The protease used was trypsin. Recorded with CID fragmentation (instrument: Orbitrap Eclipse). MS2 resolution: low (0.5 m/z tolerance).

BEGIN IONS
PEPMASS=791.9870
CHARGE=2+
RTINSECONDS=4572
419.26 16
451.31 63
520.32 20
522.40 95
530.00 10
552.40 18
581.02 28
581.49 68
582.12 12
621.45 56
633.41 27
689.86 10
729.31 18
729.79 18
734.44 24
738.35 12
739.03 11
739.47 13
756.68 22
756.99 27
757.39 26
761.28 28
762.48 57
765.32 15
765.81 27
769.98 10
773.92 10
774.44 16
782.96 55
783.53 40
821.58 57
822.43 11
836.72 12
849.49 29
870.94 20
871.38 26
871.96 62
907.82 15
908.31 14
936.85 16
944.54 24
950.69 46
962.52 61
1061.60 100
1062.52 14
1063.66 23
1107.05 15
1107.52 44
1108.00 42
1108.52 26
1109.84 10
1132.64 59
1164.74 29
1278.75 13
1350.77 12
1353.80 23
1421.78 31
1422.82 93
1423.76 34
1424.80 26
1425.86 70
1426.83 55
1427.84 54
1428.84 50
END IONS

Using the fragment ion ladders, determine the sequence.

Precursor m/z = 791.9870, charge = 2+, neutral mass = 1581.959 Da.

Start at 19.018 (water plus a proton) and follow the y series from the C-terminus:
y1 451.31: +432.29 = K(+304.21)
y2 522.40: +71.09 = A
y3 621.45: +99.05 = V
y4 734.44: +112.99 = L/I
y5 821.58: +87.14 = S
y6 950.69: +129.11 = E
y7 1063.66: +112.97 = L/I
y8 1164.74: +101.08 = T
From the end of the y ladder to the whole peptide (MH+): 418.23 = N with the terminal +304.21

b ions in order from the N-terminus, measured from a proton (1.007):
b1 419.26: +418.25 = N with the terminal +304.21
b2 520.32: +101.06 = T
b3 633.41: +113.09 = L/I
b4 762.48: +129.07 = E
b5 849.49: +87.01 = S
b6 962.52: +113.03 = L/I
b7 1061.60: +99.08 = V
b8 1132.64: +71.04 = A
MH+ - H2O - last b ion: 432.32 = K(+304.21)

Assigned peptide [TMTpro]-NTLESLVAK[TMTpro], theoretical mass 1581.959 Da. Caveat: nothing in these steps tells L from I.

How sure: almost certain
Identified fragments:
451.31	y1
522.40	y2
621.45	y3
734.44	y4
821.58	y5
950.69	y6
1063.66	y7
1164.74	y8
419.26	b1
520.32	b2
633.41	b3
762.48	b4
849.49	b5
962.52	b6
1061.60	b7
1132.64	b8
944.54	b6-H2O
782.96	parent-H2O(2+)
822.43	y5 isotope
1062.52	b7 isotope